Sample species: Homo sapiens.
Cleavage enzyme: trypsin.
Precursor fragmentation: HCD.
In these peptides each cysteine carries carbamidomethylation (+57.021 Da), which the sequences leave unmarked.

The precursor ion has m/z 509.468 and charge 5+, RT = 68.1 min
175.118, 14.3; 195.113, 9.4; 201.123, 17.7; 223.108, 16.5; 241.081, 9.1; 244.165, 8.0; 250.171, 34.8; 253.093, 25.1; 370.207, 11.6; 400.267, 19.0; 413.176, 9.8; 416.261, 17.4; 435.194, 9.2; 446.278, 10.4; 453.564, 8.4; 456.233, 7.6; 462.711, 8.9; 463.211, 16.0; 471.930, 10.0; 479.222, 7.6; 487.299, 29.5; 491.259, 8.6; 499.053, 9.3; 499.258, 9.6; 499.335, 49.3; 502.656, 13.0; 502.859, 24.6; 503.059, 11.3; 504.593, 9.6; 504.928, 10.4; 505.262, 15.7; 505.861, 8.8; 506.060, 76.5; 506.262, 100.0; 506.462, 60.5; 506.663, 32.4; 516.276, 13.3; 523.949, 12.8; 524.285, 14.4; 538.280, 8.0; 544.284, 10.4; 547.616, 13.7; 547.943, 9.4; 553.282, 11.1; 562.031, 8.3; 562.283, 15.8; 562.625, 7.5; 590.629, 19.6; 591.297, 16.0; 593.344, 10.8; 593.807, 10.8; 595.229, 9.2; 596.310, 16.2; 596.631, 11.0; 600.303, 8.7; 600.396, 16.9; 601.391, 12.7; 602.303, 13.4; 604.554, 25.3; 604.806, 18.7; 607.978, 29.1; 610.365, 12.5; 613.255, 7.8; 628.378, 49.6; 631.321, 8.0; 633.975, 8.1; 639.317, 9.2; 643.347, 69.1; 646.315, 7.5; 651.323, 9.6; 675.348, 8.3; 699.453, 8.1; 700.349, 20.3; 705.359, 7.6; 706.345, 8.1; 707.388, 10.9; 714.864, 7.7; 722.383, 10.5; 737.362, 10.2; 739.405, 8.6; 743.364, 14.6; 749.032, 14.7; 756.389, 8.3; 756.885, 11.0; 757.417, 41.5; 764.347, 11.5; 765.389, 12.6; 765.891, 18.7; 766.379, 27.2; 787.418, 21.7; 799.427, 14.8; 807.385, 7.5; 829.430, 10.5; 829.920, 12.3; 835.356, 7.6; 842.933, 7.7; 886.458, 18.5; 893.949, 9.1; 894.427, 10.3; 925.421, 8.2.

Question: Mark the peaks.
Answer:
244.165  y2
250.171  y4^2
370.207  y6-H2O^2
400.267  y3
446.278  b4
479.222  b8-NH3^2
499.258  y8-NH3^2
499.335  y4
505.861  prec-H2O^5
506.060  prec-NH3^5
506.262  prec-NH3^5 13C
506.462  prec-NH3^5 13C2
506.663  prec-NH3^5 13C3
523.949  y13^3
524.285  y13^3 13C
544.284  b9^2
553.282  b14^3
562.283  y14^3
593.344  b5
596.310  b15^3
607.978  y15^3
610.365  y5-H2O
628.378  y5
639.317  b16^3
705.359  b6-NH3
714.864  b12^2
722.383  b6
739.405  y6-H2O
749.032  y18^3
756.389  b13-H2O^2
756.885  b13-NH3^2
757.417  y6
765.389  b13^2
765.891  b13^2 13C
829.430  b14^2
842.933  y14^2
886.458  y7
893.949  b15^2

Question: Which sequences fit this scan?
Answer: KGLFFEHDLRGQTQEEEVRPK
Confidence: 99%
Alternative assignments: none in contention

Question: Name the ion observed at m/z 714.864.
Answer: For m/z 714.864, the assignment is b12^2: the first 12 residues (KGLFFEHDLRGQ), charge 2+.